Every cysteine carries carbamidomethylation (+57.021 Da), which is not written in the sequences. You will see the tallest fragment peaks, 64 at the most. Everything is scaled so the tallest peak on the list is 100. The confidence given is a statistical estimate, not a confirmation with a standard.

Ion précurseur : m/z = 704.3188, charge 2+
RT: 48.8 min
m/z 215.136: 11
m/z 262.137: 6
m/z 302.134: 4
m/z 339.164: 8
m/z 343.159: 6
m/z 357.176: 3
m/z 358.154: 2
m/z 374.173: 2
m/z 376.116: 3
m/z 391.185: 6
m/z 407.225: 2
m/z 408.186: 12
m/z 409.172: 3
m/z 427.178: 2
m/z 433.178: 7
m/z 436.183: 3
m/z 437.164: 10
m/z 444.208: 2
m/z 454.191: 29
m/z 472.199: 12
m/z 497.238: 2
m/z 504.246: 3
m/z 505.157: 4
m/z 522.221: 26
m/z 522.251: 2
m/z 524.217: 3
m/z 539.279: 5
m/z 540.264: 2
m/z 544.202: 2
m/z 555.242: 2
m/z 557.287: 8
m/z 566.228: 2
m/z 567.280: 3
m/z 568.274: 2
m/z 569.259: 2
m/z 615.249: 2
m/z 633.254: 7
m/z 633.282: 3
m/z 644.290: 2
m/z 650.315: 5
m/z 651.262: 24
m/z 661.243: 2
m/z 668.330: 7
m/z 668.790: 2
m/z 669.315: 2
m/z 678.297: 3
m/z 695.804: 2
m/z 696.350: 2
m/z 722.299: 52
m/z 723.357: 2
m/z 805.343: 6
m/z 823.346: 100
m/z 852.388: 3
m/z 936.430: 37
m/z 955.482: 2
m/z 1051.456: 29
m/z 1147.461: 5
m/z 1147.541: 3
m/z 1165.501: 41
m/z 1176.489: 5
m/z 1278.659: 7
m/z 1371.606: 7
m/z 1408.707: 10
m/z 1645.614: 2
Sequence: ELNDLTAEMEDK
Probability: 0.99
Other candidates: nothing close
Chemical formula: C57H94N14O25S
Monoisotopic mass: 1406.6235 Da
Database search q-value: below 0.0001
Assignments:
| m/z | ion |
|---|---|
| 262.137 | y2 |
| 522.221 | y4 |
| 651.262 | y5 |
| 722.299 | y6 |
| 823.346 | y7 |
| 936.430 | y8 |
| 1051.456 | y9 |
| 1165.501 | y10 |
| 357.176 | b3 |
| 472.199 | b4 |
| 633.254 | y5-H2O |
| 805.343 | y7-H2O |
| 339.164 | b3-H2O |
| 454.191 | b4-H2O |
| 567.280 | b5-H2O |
| 215.136 | a2 |
| 444.208 | a4 |
| 695.804 | precursor-NH3^2+ |
| 302.134 | int TAE |
| 343.159 | int LND |
| 376.116 | int MED |
| 505.157 | int EMED |

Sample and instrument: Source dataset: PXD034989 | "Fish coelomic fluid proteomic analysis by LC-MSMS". The protein sample was treated with trypsin for digestion. The data come from timsTOF Pro.